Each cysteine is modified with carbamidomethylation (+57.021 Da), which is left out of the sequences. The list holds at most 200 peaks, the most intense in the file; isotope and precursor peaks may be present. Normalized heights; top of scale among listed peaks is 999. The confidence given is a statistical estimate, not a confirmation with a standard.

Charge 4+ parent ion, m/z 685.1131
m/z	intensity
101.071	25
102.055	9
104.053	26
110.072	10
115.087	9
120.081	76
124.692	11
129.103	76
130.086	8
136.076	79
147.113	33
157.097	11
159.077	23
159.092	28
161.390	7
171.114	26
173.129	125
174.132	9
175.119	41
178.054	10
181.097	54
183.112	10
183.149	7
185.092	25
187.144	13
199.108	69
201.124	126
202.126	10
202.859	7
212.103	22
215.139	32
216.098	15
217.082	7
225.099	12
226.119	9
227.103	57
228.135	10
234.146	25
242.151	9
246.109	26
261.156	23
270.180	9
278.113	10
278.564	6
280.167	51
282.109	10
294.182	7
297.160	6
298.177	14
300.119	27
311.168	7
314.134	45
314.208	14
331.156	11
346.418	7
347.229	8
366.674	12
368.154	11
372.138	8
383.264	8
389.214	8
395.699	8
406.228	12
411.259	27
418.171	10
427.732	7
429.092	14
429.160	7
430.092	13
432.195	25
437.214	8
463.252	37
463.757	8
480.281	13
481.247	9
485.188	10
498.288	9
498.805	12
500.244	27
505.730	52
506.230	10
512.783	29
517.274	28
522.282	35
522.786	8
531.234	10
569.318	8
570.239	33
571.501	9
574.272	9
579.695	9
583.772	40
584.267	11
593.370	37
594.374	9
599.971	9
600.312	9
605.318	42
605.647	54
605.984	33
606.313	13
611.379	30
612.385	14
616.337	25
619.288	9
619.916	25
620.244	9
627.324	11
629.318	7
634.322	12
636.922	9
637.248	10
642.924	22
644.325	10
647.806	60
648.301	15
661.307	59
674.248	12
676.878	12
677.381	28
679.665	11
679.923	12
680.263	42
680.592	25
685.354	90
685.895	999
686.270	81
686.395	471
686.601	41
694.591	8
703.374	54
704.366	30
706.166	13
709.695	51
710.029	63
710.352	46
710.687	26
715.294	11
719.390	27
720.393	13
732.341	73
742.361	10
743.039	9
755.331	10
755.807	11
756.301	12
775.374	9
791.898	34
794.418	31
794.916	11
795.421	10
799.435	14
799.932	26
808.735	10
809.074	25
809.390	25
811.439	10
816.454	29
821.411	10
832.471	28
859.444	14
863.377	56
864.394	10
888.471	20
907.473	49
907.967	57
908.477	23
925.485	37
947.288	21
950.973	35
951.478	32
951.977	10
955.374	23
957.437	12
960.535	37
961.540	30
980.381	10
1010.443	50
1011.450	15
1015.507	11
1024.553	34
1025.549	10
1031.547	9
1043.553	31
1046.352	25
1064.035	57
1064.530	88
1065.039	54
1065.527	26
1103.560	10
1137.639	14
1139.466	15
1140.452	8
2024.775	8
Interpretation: TVLPTVPESPEEEVKASQLSVQQNK - very strong, 99%
Modifications: none | Precursor error: +1.9 ppm | Explained intensity: 28% | From protein: Zinc finger CCCH domain-containing protein 11A (ZC3H11A, O75152) | Species: Homo sapiens | Neutral mass: 2736.423 Da
Fragment annotation:
m/z 101.071: imm(Q)
m/z 102.055: imm(E)
m/z 129.103: y1-H2O
m/z 130.086: y1-NH3
m/z 147.113: y1
m/z 173.129: a2
m/z 174.132: a2+i
m/z 183.112: b2-H2O
m/z 201.124: b2
m/z 202.126: b2+i
m/z 261.156: y2
m/z 280.167: int PTV-H2O
m/z 298.177: int PTV
m/z 314.134: int PES
m/z 314.208: b3
m/z 383.264: a4
m/z 389.214: y3
m/z 411.259: b4
m/z 485.188: int PEEE
m/z 500.244: y4-NH3
m/z 517.274: y4
m/z 593.370: b6-H2O
m/z 594.374: b6-H2O+i
m/z 605.318: y16³⁺
m/z 605.647: y16³⁺+i
m/z 605.984: y16³⁺+2i
m/z 606.313: y16³⁺+3i
m/z 611.379: b6
m/z 612.385: b6+i
m/z 616.337: y5
m/z 634.322: y17³⁺
m/z 703.374: y6
m/z 709.695: y19³⁺
m/z 710.029: y19³⁺+i
m/z 794.418: y14²⁺
m/z 794.916: y14²⁺+i
m/z 795.421: y14²⁺+2i
m/z 799.435: y7-NH3
m/z 808.735: y22³⁺
m/z 809.074: y22³⁺+i
m/z 816.454: y7
m/z 888.471: b17-H2O²⁺
m/z 907.473: y16²⁺
m/z 907.967: y16²⁺+i
m/z 908.477: y16²⁺+2i
m/z 950.973: y17²⁺
m/z 951.478: y17²⁺+i
m/z 951.977: y17²⁺+2i
m/z 1015.507: y18²⁺
m/z 1031.547: y9
m/z 1064.035: y19²⁺
m/z 1064.530: y19²⁺+i
m/z 1065.039: y19²⁺+2i

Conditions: The sample comes from Homo sapiens. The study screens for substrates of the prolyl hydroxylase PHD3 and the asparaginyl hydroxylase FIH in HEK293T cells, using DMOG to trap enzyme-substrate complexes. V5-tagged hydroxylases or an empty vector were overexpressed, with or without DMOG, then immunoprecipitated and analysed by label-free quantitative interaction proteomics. Sample details: strain: HEK293T; medium: DMEM with 10% fetal calf serum and 2 mM glutamine; method: Q Exactive, HCD, label-free. The digest was prepared with trypsin. Fragmented by HCD.